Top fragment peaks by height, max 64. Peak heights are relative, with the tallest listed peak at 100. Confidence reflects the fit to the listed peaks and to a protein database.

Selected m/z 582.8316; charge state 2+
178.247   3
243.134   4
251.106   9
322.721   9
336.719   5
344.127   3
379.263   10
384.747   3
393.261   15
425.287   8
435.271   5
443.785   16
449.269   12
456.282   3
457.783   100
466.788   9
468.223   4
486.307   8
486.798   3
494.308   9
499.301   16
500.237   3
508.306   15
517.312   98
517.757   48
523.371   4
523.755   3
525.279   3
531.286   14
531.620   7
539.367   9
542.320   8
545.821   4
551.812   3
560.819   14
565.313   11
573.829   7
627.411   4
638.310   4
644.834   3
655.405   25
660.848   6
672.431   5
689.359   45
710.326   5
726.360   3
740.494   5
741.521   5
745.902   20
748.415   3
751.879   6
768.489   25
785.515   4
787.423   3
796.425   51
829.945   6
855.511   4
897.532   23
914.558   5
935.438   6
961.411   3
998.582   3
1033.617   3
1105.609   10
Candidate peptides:
  RRVFIIETM | 99%
Mods: none | Formula: C52H89N15O13S | Theoretical neutral mass: 1163.6485 Da | Bond coverage: 4 of 8 | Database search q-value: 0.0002 | Observed mass: 1163.649 Da | Order taken from the database: R1-I5
Marked peaks: b7^2 (457.78) | b6-NH3 (768.49) | b5-NH3 (655.41) | b7-NH3 (897.53) | b8-H2O^2 (499.30) | b8^2 (508.31) | b6^2 (393.26) | b7-NH3^2 (449.27) | y2 (251.11) | b4-NH3 (542.32) | precursor-H2O^2 (573.83) | b5^2 (336.72) | b5 (672.43) | b7 (914.56) | b6 (785.52) | b8-NH3 (998.58) | b6-NH3^2 (384.75)

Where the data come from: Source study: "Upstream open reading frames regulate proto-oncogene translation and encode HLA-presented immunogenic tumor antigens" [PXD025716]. The sample originates from Homo sapiens. Protease: none. Peptides were fragmented with CID.